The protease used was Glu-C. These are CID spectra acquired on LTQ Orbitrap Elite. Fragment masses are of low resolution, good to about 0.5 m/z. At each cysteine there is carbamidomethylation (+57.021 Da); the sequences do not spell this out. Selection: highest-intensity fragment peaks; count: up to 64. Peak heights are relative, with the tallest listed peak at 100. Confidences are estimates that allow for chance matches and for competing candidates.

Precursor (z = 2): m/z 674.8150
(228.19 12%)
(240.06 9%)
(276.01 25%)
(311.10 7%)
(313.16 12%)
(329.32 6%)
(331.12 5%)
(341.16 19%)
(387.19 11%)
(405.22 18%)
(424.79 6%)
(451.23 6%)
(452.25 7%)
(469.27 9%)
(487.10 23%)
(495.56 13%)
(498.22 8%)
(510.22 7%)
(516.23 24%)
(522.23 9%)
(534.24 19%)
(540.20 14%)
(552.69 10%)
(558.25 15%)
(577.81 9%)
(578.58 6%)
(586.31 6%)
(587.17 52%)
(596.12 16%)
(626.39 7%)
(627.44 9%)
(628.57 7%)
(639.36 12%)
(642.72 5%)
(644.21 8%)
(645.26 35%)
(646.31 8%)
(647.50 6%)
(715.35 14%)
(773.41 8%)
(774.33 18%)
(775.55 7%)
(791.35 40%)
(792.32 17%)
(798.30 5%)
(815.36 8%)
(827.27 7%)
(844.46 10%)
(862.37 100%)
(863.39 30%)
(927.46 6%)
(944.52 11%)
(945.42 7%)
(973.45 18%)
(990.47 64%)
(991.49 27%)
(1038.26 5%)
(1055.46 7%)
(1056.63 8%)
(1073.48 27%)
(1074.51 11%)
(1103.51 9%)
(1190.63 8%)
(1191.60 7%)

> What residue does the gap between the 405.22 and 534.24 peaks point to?
The spacing comes out at 129.02. That corresponds to glutamate (E), residue mass 129.04.

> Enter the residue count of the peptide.
12 amino acid residues.

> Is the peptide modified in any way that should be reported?
No, nothing to report.

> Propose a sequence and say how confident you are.
ASSLQAQEEEKE
Confidence: confident

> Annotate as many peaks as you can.
y2 at 276.01; y3 at 405.22; y4 at 534.24; y6 at 791.35; y7 at 862.37; y8 at 990.47; y9 at 1103.51; y10 at 1190.63; y11++ at 639.36; b6 at 558.25; b8 at 815.36; b9 at 944.52; b10 at 1073.48; y4-H2O at 516.23; y5-H2O at 645.26; y6-H2O at 773.41; y6-NH3 at 774.33; y8-NH3 at 973.45; b3-H2O at 228.19; b4-H2O at 341.16; b5-H2O at 469.27; b6-H2O at 540.20; b8-NH3 at 798.30; b9-NH3 at 927.46; b10-H2O at 1055.46; a4 at 331.12; y3-H2O or y6-H2O++ at 387.19; y6 iso1 at 792.32; y7 iso1 at 863.39; b9 iso1 at 945.42; y8 iso1 at 991.49; b10 iso1 at 1074.51; y10 iso1 at 1191.60

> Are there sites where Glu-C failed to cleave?
Count: 3. Location: after E8, E9 and E10.

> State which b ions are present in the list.
b6, b8, b9 and b10.